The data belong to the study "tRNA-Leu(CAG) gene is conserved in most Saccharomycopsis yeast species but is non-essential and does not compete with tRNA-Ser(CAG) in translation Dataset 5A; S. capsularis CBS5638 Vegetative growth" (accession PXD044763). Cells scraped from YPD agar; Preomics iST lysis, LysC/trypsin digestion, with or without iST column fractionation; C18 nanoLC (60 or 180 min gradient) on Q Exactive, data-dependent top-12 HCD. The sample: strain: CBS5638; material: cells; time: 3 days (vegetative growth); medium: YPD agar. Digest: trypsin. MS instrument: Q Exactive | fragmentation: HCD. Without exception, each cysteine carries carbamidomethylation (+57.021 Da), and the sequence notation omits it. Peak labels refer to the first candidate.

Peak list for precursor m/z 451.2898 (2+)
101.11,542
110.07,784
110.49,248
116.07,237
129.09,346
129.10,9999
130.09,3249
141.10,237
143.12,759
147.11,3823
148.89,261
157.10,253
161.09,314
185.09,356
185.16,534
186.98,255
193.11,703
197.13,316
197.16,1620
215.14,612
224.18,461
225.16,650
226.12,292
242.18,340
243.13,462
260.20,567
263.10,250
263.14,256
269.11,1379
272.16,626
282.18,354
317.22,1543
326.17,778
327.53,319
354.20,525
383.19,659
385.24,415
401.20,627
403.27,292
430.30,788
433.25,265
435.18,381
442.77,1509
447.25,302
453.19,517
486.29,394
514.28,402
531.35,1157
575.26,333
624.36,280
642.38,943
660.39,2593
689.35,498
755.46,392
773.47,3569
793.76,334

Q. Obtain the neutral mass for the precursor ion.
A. From (m/z − 1.00728) × 2 we get 900.565 Da.

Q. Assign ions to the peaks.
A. y1 at 147.11, y2 at 260.20, y3 at 317.22, y4 at 430.30, y6 at 660.39, y7 at 773.47, b2 at 242.18, b6 at 642.38, b7 at 755.46, y1-H2O at 129.10, y1-NH3 at 130.09, b2-H2O at 224.18, b2-NH3 at 225.16, a1 at 101.11, prec-NH3(2+) at 442.77, int(LT-H2O) at 197.13, int(LT) at 215.14, int(EL) at 243.13, int(TELG) at 401.20

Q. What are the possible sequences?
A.
1. KLTELGLK (confidence 98%)

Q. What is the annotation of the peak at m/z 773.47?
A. That peak, m/z 773.47, is y7: the last 7 residues (LTELGLK), charge 1+.

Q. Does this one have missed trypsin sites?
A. 1: after K1.

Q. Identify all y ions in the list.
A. y1, y2, y3, y4, y6 and y7.